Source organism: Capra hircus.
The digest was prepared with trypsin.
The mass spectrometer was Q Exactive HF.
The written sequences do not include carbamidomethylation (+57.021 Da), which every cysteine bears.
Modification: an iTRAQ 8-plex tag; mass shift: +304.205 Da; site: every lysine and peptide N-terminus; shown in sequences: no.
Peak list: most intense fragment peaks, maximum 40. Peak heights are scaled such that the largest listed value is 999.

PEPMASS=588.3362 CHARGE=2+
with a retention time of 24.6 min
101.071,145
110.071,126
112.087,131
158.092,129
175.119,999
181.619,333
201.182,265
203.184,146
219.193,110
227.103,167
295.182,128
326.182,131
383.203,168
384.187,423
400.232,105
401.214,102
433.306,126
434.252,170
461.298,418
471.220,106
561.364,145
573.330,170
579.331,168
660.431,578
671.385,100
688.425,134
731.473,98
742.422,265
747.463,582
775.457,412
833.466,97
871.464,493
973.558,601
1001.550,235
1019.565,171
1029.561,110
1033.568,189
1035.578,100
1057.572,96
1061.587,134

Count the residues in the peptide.
Peptide length = 9 residues.

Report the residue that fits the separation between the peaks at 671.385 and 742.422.
The match is alanine (A): gap 71.037, residue mass 71.037.

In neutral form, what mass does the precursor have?
The expression (m/z − 1.00728) × 2 evaluates to 1174.658 Da.

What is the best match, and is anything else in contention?
1. EAGTLGPAR, confident, 99%

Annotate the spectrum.
y1 = 175.119; y4 = 400.232; y7 = 671.385; y8 = 742.422; b1 = 434.252; b6 = 833.466; b8 = 1001.550; y1-NH3 = 158.092; y3-NH3 = 326.182; y4-NH3 = 383.203; a8 = 973.558; parent-H2O^2 = 579.331; R-NH3 immonium = 112.087

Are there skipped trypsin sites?
None.